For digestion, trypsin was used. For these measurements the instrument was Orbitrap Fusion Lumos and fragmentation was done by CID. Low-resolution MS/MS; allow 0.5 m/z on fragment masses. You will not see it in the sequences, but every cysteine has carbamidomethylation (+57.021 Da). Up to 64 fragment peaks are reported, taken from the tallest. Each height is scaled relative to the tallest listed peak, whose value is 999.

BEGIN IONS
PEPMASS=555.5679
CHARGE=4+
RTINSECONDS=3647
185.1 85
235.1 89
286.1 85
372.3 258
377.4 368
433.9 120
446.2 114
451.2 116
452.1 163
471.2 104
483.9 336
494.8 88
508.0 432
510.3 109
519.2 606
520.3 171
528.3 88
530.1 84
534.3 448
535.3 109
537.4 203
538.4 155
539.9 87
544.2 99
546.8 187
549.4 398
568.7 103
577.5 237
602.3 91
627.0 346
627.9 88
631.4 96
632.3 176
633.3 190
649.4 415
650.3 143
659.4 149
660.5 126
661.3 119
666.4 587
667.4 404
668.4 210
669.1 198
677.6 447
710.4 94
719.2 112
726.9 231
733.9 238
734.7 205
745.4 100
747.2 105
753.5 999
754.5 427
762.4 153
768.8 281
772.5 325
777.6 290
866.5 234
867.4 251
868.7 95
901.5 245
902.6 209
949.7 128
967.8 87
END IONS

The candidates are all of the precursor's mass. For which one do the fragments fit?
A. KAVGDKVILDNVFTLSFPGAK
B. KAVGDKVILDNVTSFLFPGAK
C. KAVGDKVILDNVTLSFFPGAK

Answer: C

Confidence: very strong, 99%
Matched peaks:
372.3,y(4)
377.4,y(7)++
433.9,y(8)++
471.2,b(5)
519.2,y(5)
534.3,y(10)++
577.5,b(11)++
627.0,b(12)++
649.4,b(18)+++ or y(6)-NH3
666.4,y(6)
677.6,b(13)++
733.9,b(14)++
753.5,y(7)
754.5,y(7) isotope
777.6,b(15)++
866.5,y(8)